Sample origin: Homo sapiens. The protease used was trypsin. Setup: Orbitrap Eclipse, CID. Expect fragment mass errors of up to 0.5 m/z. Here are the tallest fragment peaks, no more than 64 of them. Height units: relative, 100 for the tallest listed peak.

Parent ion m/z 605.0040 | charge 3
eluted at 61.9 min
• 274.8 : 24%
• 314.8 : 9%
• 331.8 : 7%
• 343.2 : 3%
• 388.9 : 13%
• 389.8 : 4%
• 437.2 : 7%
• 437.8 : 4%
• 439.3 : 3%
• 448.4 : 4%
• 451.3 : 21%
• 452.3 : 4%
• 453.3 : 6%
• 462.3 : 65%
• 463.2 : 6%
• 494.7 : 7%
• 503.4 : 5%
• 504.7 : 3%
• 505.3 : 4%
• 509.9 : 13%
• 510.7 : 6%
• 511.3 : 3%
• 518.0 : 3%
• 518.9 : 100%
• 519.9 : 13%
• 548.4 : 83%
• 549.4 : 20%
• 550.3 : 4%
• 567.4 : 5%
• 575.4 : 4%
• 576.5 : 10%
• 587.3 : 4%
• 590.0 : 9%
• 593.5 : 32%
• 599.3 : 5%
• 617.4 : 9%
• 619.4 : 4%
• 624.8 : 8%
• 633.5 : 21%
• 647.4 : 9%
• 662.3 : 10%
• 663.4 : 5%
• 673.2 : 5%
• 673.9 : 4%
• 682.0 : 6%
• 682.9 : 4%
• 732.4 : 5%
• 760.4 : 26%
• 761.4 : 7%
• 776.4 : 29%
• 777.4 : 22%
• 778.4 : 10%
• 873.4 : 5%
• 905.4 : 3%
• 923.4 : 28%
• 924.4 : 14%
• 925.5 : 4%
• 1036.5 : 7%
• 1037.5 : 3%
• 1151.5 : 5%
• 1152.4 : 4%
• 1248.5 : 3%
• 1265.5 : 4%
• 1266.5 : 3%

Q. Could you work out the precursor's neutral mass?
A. 1811.990 Da, obtained as 3 × (m/z − 1.00728).

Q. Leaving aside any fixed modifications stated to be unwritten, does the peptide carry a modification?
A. Yes, the peptide is modified: a TMTpro tag on the N-terminus and a TMTpro tag on K10.

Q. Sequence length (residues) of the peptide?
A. Number of residues: 10.

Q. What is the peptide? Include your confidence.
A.
#1 [TMTpro]-DVQEFIDNPK[TMTpro]	99%

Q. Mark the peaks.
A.
* 451.3 = y(1)
* 548.4 = y(2)
* 274.8 = y(2)++
* 662.3 = y(3)
* 331.8 = y(3)++
* 777.4 = y(4)
* 647.4 = b(3)
* 776.4 = b(4)
* 388.9 = b(4)++
* 923.4 = b(5)
* 462.3 = b(5)++
* 1036.5 = b(6)
* 518.9 = b(6)++
* 1151.5 = b(7)
* 576.5 = b(7)++
* 1265.5 = b(8)
* 633.5 = b(8)++
* 682.0 = b(9)++
* 760.4 = y(4)-NH3
* 905.4 = b(5)-H2O
* 453.3 = b(5)-H2O++
* 509.9 = b(6)-H2O++
* 567.4 = b(7)-H2O++
* 619.4 = a(3)
* 452.3 = y(1) M+1
* 549.4 = y(2) M+1
* 663.4 = y(3) M+1
* 761.4 = y(4)-NH3 M+1
* 778.4 = y(4) M+1
* 924.4 = b(5) M+1
* 1152.4 = b(7) M+1
* 1266.5 = b(8) M+1

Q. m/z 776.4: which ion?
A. The peak at m/z 776.4 is assigned to b(4), which represents the first 4 residues (DVQE), charge 1+.

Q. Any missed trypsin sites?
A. None present.